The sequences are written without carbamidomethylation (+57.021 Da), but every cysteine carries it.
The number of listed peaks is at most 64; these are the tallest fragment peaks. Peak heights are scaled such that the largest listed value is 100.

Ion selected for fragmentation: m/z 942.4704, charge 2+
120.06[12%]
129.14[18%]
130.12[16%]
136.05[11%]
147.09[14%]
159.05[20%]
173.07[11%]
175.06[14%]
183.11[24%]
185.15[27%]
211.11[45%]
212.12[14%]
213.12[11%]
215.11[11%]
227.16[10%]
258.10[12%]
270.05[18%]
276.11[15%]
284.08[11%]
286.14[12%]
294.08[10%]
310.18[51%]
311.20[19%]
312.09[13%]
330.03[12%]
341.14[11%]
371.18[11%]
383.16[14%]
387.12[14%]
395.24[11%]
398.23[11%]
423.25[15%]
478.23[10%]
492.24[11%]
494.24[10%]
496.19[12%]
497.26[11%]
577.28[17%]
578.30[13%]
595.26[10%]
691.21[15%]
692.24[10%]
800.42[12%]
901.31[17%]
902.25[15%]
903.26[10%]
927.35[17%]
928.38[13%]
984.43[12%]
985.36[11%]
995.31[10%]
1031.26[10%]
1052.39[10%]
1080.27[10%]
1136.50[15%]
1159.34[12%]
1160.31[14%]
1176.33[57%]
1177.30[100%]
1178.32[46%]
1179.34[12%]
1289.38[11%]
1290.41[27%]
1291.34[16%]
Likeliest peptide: LATPLVLPNNCNWDEK
Match confidence: 0.99
Modifications: only the fixed ones
Chemical formula: C83H130N22O26S
Calculated mass: 1882.9247 Da
Precursor mass error: +0.8 ppm
Share of listed intensity explained: 24%
Bond coverage: 9 of 15
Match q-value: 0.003
From protein: GB1/RHD3-type G domain-containing protein (A0A913XZX5)
Location: 8-23
Species: Exaiptasia diaphana
Precursor neutral mass: 1882.926 Da
Order not shown by the fragments: L1-A2, P8-C11, N12-D14
Identified fragments:
120.06[12%] <?>
129.14[18%] <y1-H2O>
130.12[16%] <?>
136.05[11%] <?>
147.09[14%] <y1>
159.05[20%] <imm. W>
173.07[11%] <?>
175.06[14%] <?>
183.11[24%] <?>
185.15[27%] <b2>
211.11[45%] <?>
212.12[14%] <?>
213.12[11%] <?>
215.11[11%] <?>
227.16[10%] <?>
258.10[12%] <a3 or y2-H2O>
270.05[18%] <?>
276.11[15%] <y2>
284.08[11%] <?>
286.14[12%] <b3>
294.08[10%] <?>
310.18[51%] <?>
311.20[19%] <?>
312.09[13%] <?>
330.03[12%] <?>
341.14[11%] <?>
371.18[11%] <?>
383.16[14%] <b4>
387.12[14%] <?>
395.24[11%] <?>
398.23[11%] <?>
423.25[15%] <?>
478.23[10%] <b5-H2O>
492.24[11%] <?>
494.24[10%] <?>
496.19[12%] <b5>
497.26[11%] <?>
577.28[17%] <y4 or b6-H2O>
578.30[13%] <?>
595.26[10%] <b6>
691.21[15%] <y5>
692.24[10%] <?>
800.42[12%] <?>
901.31[17%] <?>
902.25[15%] <?>
903.26[10%] <?>
927.35[17%] <?>
928.38[13%] <?>
984.43[12%] <?>
985.36[11%] <?>
995.31[10%] <?>
1031.26[10%] <?>
1052.39[10%] <?>
1080.27[10%] <?>
1136.50[15%] <?>
1159.34[12%] <?>
1160.31[14%] <?>
1176.33[57%] <y9>
1177.30[100%] <?>
1178.32[46%] <?>
1179.34[12%] <?>
1289.38[11%] <y10>
1290.41[27%] <?>
1291.34[16%] <?>

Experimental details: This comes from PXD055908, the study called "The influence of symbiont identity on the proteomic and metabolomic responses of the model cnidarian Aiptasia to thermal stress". Sample origin: Exaiptasia diaphana. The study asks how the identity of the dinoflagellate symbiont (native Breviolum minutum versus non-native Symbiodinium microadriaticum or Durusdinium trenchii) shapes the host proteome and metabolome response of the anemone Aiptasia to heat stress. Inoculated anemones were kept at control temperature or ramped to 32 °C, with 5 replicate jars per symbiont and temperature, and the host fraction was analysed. Conditions of this sample: material: host tissue fraction (symbionts removed). For digestion, trypsin was used. Spectra were recorded on Orbitrap Fusion Lumos using HCD fragmentation. Fragment tolerance: 0.5 m/z.